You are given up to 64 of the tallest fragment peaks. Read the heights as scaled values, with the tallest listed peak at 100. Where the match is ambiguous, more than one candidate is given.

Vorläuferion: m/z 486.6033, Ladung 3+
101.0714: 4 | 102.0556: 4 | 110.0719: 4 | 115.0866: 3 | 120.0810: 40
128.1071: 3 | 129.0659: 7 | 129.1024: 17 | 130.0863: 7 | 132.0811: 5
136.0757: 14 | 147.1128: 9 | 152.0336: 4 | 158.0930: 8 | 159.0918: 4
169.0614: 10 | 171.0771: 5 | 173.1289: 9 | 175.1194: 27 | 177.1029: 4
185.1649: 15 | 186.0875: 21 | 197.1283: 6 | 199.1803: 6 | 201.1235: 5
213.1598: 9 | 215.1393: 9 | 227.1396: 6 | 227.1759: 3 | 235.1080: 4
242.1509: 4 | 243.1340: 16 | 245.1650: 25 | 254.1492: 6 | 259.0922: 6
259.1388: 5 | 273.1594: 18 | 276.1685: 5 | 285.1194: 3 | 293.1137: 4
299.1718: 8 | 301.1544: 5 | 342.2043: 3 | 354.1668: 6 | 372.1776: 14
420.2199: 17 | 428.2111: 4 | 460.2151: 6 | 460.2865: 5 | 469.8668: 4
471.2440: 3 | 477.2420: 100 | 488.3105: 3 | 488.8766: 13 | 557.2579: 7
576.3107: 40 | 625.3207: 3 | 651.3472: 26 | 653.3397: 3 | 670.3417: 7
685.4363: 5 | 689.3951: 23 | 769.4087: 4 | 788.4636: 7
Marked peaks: 175.1194: y1 +R, 276.1685: y2 +T, 420.2199: y4 +GS, 477.2420: y5 +G, 576.3107: y6 +V, 689.3951: y7 +L, 788.4636: y8 +V, 186.0875: b2 +GQ, 299.1718: b3 +I, 428.2111: b4 +Q(deam), 557.2579: b5 +E, 670.3417: b6 +I, 769.4087: b7 +V, 259.1388: y2-NH3, 460.2151: y5-NH3, 169.0614: b2-NH3, 158.0930: a2, 185.1649: internal IV-CO, 213.1598: internal IV, 215.1393: internal IQ(deam)-CO, 242.1509: internal QI, 243.1340: internal IQ(deam), 259.0922: internal Q(deam)E, 342.2043: internal EIV, 354.1668: internal IQ(deam)E-H2O, 372.1776: internal IQ(deam)E, 471.2440: internal Q(deam)EIV, 101.0714: imm(Q), 102.0556: imm(E)
First choice: GQIQ(deam)EIVLVGGSTR
Confidence: very strong
Mods: deamidation on Q4 | Share of listed intensity explained: 58% | Species: Homo sapiens | Precursor neutral mass: 1456.788 Da | Residues the ladder does not order: G1-Q2, G11-S12

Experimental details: Organism(s): Homo sapiens. Experimental condition: material: ejaculated spermatozoa. Proteins were digested with trypsin. Fragmentation was carried out by HCD.